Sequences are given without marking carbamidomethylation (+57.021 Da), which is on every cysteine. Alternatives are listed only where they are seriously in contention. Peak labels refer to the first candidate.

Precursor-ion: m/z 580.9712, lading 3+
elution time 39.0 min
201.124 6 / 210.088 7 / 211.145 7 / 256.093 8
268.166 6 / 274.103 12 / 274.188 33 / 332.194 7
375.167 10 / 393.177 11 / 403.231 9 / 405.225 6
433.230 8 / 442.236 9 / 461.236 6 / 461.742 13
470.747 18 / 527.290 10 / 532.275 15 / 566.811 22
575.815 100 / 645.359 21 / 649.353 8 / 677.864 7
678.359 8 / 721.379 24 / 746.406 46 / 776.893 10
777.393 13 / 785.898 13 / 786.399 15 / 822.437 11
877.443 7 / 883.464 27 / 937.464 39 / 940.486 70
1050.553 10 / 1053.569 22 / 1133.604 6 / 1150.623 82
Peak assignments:
m/z 211.15: int(PL)
m/z 256.09: int(ESG-H2O)
m/z 268.17: int(PLG)
m/z 274.10: int(ESG)
m/z 274.19: y2
m/z 403.23: y3
m/z 405.23: int(PLGH)
m/z 433.23: y7-H2O++
m/z 442.24: y7++
m/z 461.74: y8-H2O++
m/z 470.75: y8++
m/z 527.29: y9++
m/z 532.28: y4
m/z 566.81: y10-H2O++
m/z 575.82: y10++
m/z 645.36: y5
m/z 649.35: y11++
m/z 677.86: y12++
m/z 678.36: y12++ 13C
m/z 721.38: y13++
m/z 746.41: y6
m/z 776.89: y14-H2O++
m/z 777.39: y14-H2O++ 13C
m/z 785.90: y14++
m/z 786.40: y14++ 13C
m/z 883.46: y7
m/z 940.49: y8
m/z 1053.57: y9
m/z 1133.60: y10-NH3
m/z 1150.62: y10
Candidate: AVESGFPLGHTLEEVR
Posterior probability: 99%
Other candidates: none close
Modified residues: none | Molecular formula: C77H121N21O25 | Share of listed intensity explained: 85% | Bond coverage: 13 of 15 | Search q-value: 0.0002 | Protein match: Putative hydroxypyruvate isomerase (LOC113520364, A0A6J1WYK7) | Protein positions: 47-62 | Protein's organism: Galleria mellonella | Residues the ladder does not order: A1-V2, V15-R16

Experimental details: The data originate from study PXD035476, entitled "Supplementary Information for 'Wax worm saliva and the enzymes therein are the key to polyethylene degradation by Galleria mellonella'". The sample was prepared from Galleria mellonella. Conditions of this sample: material: saliva; time: larva; medium: beeswax. Proteolysis was carried out with trypsin. Acquired on Q Exactive HF.